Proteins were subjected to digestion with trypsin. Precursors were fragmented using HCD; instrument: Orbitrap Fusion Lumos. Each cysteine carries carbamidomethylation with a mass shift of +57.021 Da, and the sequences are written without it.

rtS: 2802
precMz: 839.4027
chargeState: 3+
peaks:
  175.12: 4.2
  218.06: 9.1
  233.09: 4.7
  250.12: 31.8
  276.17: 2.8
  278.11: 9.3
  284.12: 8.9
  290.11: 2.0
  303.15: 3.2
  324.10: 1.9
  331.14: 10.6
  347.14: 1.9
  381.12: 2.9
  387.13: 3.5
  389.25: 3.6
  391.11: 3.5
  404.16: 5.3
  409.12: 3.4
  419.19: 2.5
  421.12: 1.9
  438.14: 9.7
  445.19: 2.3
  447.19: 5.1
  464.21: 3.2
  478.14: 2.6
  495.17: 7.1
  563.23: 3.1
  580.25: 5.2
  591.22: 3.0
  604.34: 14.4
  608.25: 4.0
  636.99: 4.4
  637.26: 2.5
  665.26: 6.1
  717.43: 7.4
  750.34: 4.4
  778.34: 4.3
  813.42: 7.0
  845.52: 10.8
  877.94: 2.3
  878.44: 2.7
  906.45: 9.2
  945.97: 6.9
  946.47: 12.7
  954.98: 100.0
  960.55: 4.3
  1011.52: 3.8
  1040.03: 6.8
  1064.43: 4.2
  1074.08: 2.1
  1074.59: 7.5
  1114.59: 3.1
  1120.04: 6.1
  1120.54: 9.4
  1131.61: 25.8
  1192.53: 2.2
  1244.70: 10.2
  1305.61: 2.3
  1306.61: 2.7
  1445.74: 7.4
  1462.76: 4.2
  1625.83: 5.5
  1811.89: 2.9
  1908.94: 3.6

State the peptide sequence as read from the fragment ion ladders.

Given a precursor m/z of 839.4027 and a charge of 3+, the neutral mass equals 2515.186 Da.

y series, C-terminal end first, starting from the mass of water plus a proton (19.018):
y1 175.12: +156.10 = R
y2 276.17: +101.05 = T
y3 389.25: +113.08 = L/I
y5 604.34: +215.09 = a gap consistent with N + T, or Q + S
y6 717.43: +113.09 = L/I
y7 845.52: +128.09 = K
y8 960.55: +115.03 = D
y9 1074.59: +114.04 = N
y10 1131.61: +57.02 = G
y11 1244.70: +113.09 = L/I
y? 1462.76: +218.06 = a gap consistent with A + M(+15.99), or M + S
y? 1625.83: +163.07 = Y
y? 1811.89: +186.06 = a gap consistent with W, or A + D, or E + G
y? 1908.94: +97.05 = P
Whole peptide (MH+) minus the last y ion: 607.25 = an unread stretch

b series, read from the N-terminus, starting from a proton (1.007):
b2 278.11: +277.10 = a gap consistent with N + Y
b3 438.14: +160.03 = C(+57.02)
b4 495.17: +57.03 = G
b5 608.25: +113.08 = L/I

These steps get as far as (277.10 Da)CGLP(186.06 Da)Y(218.06 Da)LGNDKL(215.09 Da)LTR, leaving the gaps open. Any L could be I.

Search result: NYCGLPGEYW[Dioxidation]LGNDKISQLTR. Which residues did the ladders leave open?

- NY: calculated 277.106, observed 277.10
- GE: calculated 186.064, observed 186.06
- W[Dioxidation]: calculated 218.069, observed 218.06
- SQ: calculated 215.091, observed 215.09
The whole peptide comes to 2515.180 Da, against 2515.186 measured.

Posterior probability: 90%
Interpreted peaks: y1 (175.12) | y2 (276.17) | y3 (389.25) | y5 (604.34) | y6 (717.43) | y7 (845.52) | y8 (960.55) | y9 (1074.59) | y10 (1131.61) | y11 (1244.70) | y12 (1462.76) | y13 (1625.83) | y13^2+ (813.42) | y14^2+ (877.94) | y15 (1811.89) | y15^2+ (906.45) | y16 (1908.94) | y16^2+ (954.98) | y17^2+ (1011.52) | y18^2+ (1040.03) | y19^2+ (1120.04) | b2 (278.11) | b3 (438.14) | b4 (495.17) | b5 (608.25) | y10-NH3 (1114.59) | y12-NH3 (1445.74) | y16-H2O^2+ (945.97) | y16-NH3^2+ (946.47) | b3-NH3 (421.12) | b4-NH3 (478.14) | b5-NH3 (591.22) | a2 (250.12) | a5 (580.25) | int(CG) (218.06) | int(PGE) (284.12) | int(YC) (324.10) | int(CGL) (331.14) | int(YCG) (381.12) | int(PGEY) (447.19) | int(PGEYW[Dioxidation]) (665.26) | int(PGEYW[Dioxidation]L) (778.34) | y14^2+ iso1 (878.44) | y19^2+ iso1 (1120.54)